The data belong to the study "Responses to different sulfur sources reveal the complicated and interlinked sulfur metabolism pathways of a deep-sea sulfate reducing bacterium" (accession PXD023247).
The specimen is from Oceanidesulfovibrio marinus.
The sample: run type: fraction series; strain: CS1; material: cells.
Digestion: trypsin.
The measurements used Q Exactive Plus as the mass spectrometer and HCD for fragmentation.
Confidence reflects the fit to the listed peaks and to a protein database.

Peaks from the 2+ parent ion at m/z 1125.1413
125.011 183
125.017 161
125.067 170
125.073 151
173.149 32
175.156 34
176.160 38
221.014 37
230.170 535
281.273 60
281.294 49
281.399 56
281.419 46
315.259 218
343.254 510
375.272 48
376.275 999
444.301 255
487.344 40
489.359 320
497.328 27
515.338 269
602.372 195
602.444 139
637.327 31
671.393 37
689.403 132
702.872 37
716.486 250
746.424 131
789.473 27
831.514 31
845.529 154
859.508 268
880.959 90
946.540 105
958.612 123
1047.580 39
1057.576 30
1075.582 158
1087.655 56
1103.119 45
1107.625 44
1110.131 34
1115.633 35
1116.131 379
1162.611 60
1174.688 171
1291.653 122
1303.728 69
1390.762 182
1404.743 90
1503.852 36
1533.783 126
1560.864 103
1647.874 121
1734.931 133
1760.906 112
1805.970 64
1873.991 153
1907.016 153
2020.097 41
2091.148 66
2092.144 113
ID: [TMT6plex]-ITASSGLSESEIENLIK[TMT6plex]
Probability correct: 99%
Could also be: none
Modified residues: a TMT 6/10/11-plex tag on the N-terminus and a TMT 6/10/11-plex tag on K17
Formula: C92[13C]8H171N21[15N]2O34
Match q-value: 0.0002
Protein: Chaperone protein DnaK (dnaK, A0A6P1ZEN0)
Species: Oceanidesulfovibrio marinus
Order taken from the database: none
Peak annotations: intact tag 230.17; a1 315.26; b1 343.25; y1 376.28; b2 444.30; a3 487.34; y2 489.36; b3-18 497.33; b3 515.34; b4 602.37; y3 602.44; b5-18 671.39; b5 689.40; y4 716.49; b6 746.42; a7 831.51; y5 845.53; b7 859.51; b8 946.54; y6 958.61; a9 1047.58; b9-18 1057.58; b9 1075.58; y7 1087.66; p-18^2 1116.13; b10 1162.61; y8 1174.69; b11 1291.65; y9 1303.73; y10 1390.76; b12 1404.74; y11 1503.85; b13 1533.78; y12 1560.86; y14 1734.93; b15 1760.91; y15 1805.97; b16 1873.99; y16 1907.02